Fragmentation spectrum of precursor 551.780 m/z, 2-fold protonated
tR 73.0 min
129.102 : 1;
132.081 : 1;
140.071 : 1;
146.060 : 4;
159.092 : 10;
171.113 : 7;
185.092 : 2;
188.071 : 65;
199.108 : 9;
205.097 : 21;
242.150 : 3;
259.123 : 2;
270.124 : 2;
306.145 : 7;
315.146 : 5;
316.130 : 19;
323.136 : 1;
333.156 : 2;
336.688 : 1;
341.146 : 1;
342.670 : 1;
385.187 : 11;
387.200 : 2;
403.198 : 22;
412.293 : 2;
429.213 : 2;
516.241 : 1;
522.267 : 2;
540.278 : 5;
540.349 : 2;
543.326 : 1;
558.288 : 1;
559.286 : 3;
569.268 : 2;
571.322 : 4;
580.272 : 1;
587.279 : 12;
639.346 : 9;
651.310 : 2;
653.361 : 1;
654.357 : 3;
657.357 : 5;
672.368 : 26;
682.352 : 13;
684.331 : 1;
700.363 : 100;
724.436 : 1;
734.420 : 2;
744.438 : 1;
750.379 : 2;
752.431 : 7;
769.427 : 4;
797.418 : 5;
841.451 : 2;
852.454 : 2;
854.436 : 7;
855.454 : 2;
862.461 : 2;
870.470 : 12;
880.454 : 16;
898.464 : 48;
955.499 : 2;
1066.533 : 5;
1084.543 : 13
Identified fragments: 159.092 = immonium W | 171.113 = int PT-CO | 199.108 = int PT | 205.097 = y1+ | 306.145 = y2+ | 385.187 = y3-H2O+ | 387.200 = b3+ | 403.198 = y3+ | 516.241 = b4+ | 559.286 = a5+ | 569.268 = b5-H2O+ | 587.279 = b5+ | 672.368 = a6+ | 682.352 = b6-H2O+ | 700.363 = b6+ | 797.418 = b7+ | 870.470 = a8+ | 880.454 = b8-H2O+ | 898.464 = b8+ | 955.499 = y8-H2O+
Peptide: ETREALPTW (0.99)
Modified residues: none
Calculated monoisotopic mass: 1101.5455 Da
Intensity explained: 61%
From protein: COP9 signalosome complex subunit 4 (COPS4, Q9BT78)
Location: 362-370

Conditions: Origin (species): Homo sapiens. No enzymatic digestion preceded the measurement of these peptides. Acquired on Orbitrap Ascend.